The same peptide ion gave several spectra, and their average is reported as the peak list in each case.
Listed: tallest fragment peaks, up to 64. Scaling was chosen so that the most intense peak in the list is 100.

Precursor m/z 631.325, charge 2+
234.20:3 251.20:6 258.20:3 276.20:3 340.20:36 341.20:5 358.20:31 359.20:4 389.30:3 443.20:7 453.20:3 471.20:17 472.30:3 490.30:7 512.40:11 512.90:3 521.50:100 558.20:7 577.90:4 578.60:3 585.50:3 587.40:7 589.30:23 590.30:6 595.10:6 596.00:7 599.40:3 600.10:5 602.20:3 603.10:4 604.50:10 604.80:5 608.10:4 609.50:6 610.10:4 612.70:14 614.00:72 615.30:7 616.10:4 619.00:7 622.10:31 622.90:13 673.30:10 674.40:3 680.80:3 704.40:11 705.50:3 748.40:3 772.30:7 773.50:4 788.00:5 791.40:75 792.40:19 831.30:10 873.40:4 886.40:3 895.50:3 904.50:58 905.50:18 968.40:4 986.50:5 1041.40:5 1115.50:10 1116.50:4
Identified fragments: y2-H2O 258.20, y2 276.20, b3-H2O 340.20, b3 358.20, b3 isotope 359.20, y3 389.30, a4 443.20, b4-H2O 453.20, b4 471.20, y4 490.30, y9-H2O++ 512.40, y9++ 521.50, b5 558.20, y5 589.30, y5 isotope 590.30, parent-H2O++ 622.10, b6 673.30, b6 isotope 674.40, y6 704.40, y6 isotope 705.50, b7 772.30, y7 791.40, y7 isotope 792.40, b8 873.40, y8-H2O 886.40, y8 904.50, y8 isotope 905.50, b9-H2O 968.40, b9 986.50, b10 1115.50, b10 isotope 1116.50
Matches:
1. GYHLSDVTLEK	99%
Modified residues: none | Elemental formula: C56H88N14O19 | Calculated mass: 1260.6350 Da | Explained intensity: 68% | From protein: Protein vip1 (vip1, P87216) | Protein's organism: Schizosaccharomyces pombe | Order taken from the database: G1-Y2

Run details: Taxonomy: Schizosaccharomyces pombe. Fragmentation was done with CID. The fragment scans are low resolution (about ±0.5 m/z).